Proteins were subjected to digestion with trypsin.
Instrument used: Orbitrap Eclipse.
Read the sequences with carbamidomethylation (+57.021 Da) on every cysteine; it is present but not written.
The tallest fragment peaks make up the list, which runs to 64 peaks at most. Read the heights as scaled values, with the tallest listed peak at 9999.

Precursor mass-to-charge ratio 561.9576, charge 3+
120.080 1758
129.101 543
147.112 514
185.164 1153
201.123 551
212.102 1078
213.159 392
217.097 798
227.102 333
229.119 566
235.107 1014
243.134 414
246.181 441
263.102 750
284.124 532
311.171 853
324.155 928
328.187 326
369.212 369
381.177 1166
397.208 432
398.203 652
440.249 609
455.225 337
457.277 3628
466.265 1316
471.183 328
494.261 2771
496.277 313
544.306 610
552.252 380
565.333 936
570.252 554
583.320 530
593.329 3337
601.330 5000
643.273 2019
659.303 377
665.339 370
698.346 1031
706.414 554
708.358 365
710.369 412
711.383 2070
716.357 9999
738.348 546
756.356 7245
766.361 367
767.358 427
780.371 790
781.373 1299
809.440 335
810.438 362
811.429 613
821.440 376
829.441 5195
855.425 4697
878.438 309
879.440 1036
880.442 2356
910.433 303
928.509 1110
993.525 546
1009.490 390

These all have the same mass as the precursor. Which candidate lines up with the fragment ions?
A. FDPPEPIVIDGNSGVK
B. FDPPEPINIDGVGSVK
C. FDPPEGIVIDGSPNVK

C, which is FDPPEGIVIDGSPNVK. Matched b and y ions: 4 for A, 5 for B and 13 for C.

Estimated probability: 0.99
Ions assigned:
| m/z | ion |
|---|---|
| 147.112 | y1 +K |
| 246.181 | y2 +V |
| 457.277 | y4 +PN |
| 544.306 | y5 +S |
| 601.330 | y6 +G |
| 716.357 | y7 +D |
| 829.441 | y8 +I |
| 928.509 | y9 +V |
| 711.383 | y14(2+) |
| 263.102 | b2 +FD |
| 643.273 | b6 |
| 756.356 | b7 +I |
| 855.425 | b8 +V |
| 129.101 | y1-H2O |
| 440.249 | y4-NH3 |
| 583.320 | y6-H2O |
| 698.346 | y7-H2O |
| 811.429 | y8-H2O |
| 738.348 | b7-H2O |
| 235.107 | a2 |
| 185.164 | int IV-CO |
| 201.123 | int ID-CO |
| 212.102 | int PN |
| 213.159 | int IV |
| 227.102 | int PE |
| 229.119 | int ID |
| 284.124 | int PEG |
| 311.171 | int PNV |
| 324.155 | int PPE |
| 328.187 | int VID |
| 381.177 | int PPEG |
| 397.208 | int PEGI |
| 398.203 | int SPNV |
| 494.261 | int PPEGI |
| 496.277 | int PEGIV |
| 593.329 | int PPEGIV |
| 120.080 | imm F |